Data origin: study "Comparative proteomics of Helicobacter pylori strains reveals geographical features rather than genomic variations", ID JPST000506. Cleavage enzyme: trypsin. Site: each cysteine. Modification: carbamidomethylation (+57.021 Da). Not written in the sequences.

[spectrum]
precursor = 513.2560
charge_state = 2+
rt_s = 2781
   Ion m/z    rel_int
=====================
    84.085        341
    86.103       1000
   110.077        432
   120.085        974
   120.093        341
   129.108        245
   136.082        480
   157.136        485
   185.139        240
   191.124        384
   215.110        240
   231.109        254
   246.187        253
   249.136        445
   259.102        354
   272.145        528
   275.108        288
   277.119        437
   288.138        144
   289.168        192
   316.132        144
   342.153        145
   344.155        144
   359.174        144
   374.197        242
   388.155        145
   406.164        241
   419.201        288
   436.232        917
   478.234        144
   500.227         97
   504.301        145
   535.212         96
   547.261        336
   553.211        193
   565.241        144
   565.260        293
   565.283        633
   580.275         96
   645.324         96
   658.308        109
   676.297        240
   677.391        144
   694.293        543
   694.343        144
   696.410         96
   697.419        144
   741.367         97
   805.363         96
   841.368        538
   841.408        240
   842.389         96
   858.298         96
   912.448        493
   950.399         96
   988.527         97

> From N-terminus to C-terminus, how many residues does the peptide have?
Length: 9 residues.

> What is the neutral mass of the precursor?
First m/z − 1.00728, then × 2: 1024.497 Da.

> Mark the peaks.
imm(F): 120.09
a2: 157.14
y2-NH3: 215.11
y3-NH3: 272.15
y3: 289.17
FEE-H2O internal: 388.16
FEE internal: 406.16
y4-NH3: 419.20
y4: 436.23
y5-H2O: 547.26
y5: 565.28
y6-H2O: 676.30
y6: 694.29
y7: 841.37
y8: 912.45

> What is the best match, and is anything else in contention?
LAFEEFGGR, probability 99%

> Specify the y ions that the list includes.
y3, y4, y5, y6, y7 and y8.